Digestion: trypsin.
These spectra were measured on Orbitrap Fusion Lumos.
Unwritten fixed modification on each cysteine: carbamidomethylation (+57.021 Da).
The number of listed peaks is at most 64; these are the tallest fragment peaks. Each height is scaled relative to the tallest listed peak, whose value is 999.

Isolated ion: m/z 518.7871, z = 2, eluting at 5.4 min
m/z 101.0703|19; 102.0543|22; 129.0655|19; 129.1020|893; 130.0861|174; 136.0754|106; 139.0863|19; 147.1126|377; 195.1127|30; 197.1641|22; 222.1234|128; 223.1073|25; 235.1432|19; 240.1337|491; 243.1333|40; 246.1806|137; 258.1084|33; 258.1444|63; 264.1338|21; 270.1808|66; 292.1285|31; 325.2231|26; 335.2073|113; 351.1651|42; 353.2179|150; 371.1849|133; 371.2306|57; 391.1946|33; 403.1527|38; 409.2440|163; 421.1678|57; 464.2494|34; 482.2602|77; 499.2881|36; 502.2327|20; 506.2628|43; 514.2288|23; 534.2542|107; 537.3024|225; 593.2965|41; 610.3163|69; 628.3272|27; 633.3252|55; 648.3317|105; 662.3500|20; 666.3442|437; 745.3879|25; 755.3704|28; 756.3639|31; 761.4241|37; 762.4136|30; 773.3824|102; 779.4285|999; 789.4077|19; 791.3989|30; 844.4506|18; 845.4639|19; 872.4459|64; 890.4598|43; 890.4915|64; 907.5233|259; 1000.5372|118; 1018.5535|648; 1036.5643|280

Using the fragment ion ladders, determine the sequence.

The neutral mass is 1035.560 Da for the 2+ precursor at m/z 518.7871.

y series, read from the C-terminus, beginning at water plus a proton (19.018):
y1 147.1126: +128.0948 = K
y2 246.1806: +99.0680 = V
y3 409.2440: +163.0634 = Y
y4 537.3024: +128.0584 = Q
y5 666.3442: +129.0418 = E
y6 779.4285: +113.0843 = L/I
y7 907.5233: +128.0948 = K
From the last y ion to the whole peptide (MH+): 129.04 = E

b ladder (N-terminus first), start = proton (1.007):
b2 258.1444: +257.1371 = a gap that fits E + K, or R + T (order open)
b3 371.2306: +113.0862 = L/I
b5 628.3272: +257.0966 = a gap that fits A + W, or C(+57.02) + P, or E + Q (order open)
b6 791.3989: +163.0717 = Y
b7 890.4598: +99.0609 = V
From the last b ion to the whole peptide (MH+, less water): 128.10 = K

Peptide matched to the spectrum: EKLEQYVK, computed mass 1035.560 Da. Telling L from I takes more than these masses.

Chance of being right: 99%
Identified fragments:
  101.0703 immonium Q
  102.0543 a1
  129.1020 y1-H2O
  130.0861 y1-NH3
  136.0754 immonium Y
  147.1126 y1
  240.1337 b2-H2O
  243.1333 int(LE)
  246.1806 y2
  258.1084 int(EQ)
  258.1444 b2
  264.1338 int(QY-CO)
  292.1285 int(QY)
  353.2179 b3-H2O
  371.2306 b3
  391.1946 int(QYV)
  409.2440 y3
  421.1678 int(EQY)
  482.2602 b4-H2O
  499.2881 int(KLEQ)
  534.2542 int(LEQY)
  537.3024 y4
  610.3163 b5-H2O
  628.3272 b5
  648.3317 y5-H2O
  666.3442 y5
  761.4241 y6-H2O
  773.3824 b6-H2O
  779.4285 y6
  791.3989 b6
  872.4459 b7-H2O
  890.4598 b7
  890.4915 y7-NH3
  907.5233 y7
  1036.5643 parent